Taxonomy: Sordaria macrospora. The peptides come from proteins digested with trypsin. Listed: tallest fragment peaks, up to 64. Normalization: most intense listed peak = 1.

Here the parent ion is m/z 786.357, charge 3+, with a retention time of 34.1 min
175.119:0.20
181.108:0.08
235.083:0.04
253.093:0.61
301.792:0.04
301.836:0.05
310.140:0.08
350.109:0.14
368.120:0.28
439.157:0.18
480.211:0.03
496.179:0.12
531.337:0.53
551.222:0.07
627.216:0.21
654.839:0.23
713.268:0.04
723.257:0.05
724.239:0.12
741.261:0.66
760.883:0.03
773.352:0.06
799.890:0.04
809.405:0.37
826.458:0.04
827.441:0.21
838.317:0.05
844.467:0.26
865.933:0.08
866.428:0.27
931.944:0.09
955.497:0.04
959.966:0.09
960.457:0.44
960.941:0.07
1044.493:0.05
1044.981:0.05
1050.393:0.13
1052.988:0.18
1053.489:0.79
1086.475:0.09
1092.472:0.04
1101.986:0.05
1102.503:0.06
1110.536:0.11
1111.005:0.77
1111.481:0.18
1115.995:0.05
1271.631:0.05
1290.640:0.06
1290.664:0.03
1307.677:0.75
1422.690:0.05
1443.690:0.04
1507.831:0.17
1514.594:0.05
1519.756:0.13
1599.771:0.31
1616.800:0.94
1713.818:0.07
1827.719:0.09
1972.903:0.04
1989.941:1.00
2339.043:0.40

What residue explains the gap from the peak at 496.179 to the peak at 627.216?
Here the gap is 131.037, a match for methionine (M) with its residue mass of 131.040.

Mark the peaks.
175.12 = y(1) +R, 531.34 = y(4) +TVR, 844.47 = y(7) +PTD, 1307.68 = y(11), 1422.69 = y(12) +D, 1519.76 = y(13) +P, 1616.80 = y(14) +P, 865.93 = y(15)²⁺ +N, 1989.94 = y(18) +AGM, 1052.99 = y(19)²⁺ +D, 253.09 = b(2) +HD, 368.12 = b(3) +D, 439.16 = b(4) +A, 496.18 = b(5) +G, 627.22 = b(6) +M, 741.26 = b(7) +N, 838.32 = b(8) +P, 1050.39 = b(10) +PD, 826.46 = y(7)-H2O, 827.44 = y(7)-NH3, 955.50 = y(8)-NH3, 1290.64 = y(11)-NH3, 1599.77 = y(14)-NH3, 1713.82 = y(15)-NH3, 1972.90 = y(18)-NH3, 1101.99 = y(20)-NH3²⁺, 235.08 = b(2)-H2O, 350.11 = b(3)-H2O, 723.26 = b(7)-H2O, 724.24 = b(7)-NH3, 713.27 = a(7), 310.14 = int. PPD

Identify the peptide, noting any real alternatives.
HDDAGMNPPDTSFQPTDTVRR (0.99)

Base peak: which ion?
It is y(18) at m/z 1989.941: the last 18 residues (AGMNPPDTSFQPTDTVRR), charge 1+.

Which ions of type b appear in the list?
b2, b3, b4, b5, b6, b7, b8 and b10.

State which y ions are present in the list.
y1, y4, y7, y11, y12, y13, y14, y15, y18 and y19.

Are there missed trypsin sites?
1 missed, following R20.